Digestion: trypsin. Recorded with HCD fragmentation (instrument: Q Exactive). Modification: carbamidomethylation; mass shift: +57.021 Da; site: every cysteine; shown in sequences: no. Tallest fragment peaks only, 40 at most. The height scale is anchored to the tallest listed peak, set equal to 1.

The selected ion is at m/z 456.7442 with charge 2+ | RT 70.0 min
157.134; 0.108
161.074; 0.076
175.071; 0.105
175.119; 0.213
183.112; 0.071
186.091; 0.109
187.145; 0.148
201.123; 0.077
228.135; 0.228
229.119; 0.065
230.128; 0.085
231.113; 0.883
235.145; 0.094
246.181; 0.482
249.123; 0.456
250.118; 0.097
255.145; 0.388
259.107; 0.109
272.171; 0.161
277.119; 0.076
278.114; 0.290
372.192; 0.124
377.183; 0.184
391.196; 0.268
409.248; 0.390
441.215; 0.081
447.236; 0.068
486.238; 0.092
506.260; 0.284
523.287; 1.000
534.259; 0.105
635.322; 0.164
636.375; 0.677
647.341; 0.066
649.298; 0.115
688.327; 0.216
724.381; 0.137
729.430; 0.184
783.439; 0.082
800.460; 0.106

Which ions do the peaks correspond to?
IN internal 228.14; y2 246.18; a2 249.12; NY-CO internal 250.12; b2-H2O 259.11; b2 277.12; NY internal 278.11; b3-H2O 372.19; NYV internal 377.18; INY internal 391.20; y3 409.25; b4-H2O 486.24; y4-NH3 506.26; y4 523.29; y5 636.38; b5-H2O 649.30; y6 783.44

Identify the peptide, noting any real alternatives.
EFINYVK
Probability correct: 99%

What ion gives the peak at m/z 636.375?
Peak m/z 636.375 -> y5: the last 5 residues (INYVK), charge 1+.